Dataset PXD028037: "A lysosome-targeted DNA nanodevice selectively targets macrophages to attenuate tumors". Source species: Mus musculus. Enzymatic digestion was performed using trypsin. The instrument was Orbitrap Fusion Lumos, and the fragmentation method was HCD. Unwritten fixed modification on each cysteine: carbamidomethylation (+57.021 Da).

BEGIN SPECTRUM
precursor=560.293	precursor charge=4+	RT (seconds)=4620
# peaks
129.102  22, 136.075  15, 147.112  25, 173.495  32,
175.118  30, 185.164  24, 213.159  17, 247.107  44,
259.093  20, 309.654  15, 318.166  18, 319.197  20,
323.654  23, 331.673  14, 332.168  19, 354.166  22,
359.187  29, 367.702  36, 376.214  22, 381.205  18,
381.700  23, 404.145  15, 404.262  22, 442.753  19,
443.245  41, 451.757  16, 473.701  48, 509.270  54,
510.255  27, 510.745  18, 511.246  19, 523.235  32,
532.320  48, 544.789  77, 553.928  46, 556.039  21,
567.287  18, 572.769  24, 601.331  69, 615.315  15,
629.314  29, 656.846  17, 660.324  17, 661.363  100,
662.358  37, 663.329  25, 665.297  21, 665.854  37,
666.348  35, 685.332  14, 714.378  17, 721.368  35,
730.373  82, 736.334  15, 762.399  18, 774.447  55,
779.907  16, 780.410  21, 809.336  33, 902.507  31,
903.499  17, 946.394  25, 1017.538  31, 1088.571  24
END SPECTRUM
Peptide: QKHSQAVEELADQLEQTKR
Estimated confidence: 99%
Modifications: none
Elemental formula: C93H156N30O34
Protein: Myosin-9 (Myh9, Q8VDD5)
Taxon: Mus musculus
Marked peaks: 175.118 -> y1, 259.093 -> EE internal, 331.673 -> b6-H2O^2+, 332.168 -> b6-NH3^2+, 376.214 -> b3-H2O, 381.205 -> b7-H2O^2+, 381.700 -> b7-NH3^2+, 404.262 -> y3, 442.753 -> y7-H2O^2+, 443.245 -> y7-NH3^2+, 451.757 -> y7^2+, 509.270 -> y8^2+, 510.745 -> b9-NH3^2+, 511.246 -> b9-NH3^2+ M+1, 532.320 -> y4, 544.789 -> y9^2+, 556.039 -> precursor-NH3^4+, 567.287 -> b10-NH3^2+, 601.331 -> y10^2+, 656.846 -> y11-H2O^2+, 661.363 -> y5, 665.854 -> y11^2+, 721.368 -> y12-H2O^2+, 730.373 -> y12^2+, 774.447 -> y6, 779.907 -> y13^2+, 780.410 -> y13^2+ M+1, 902.507 -> y7, 1017.538 -> y8, 1088.571 -> y9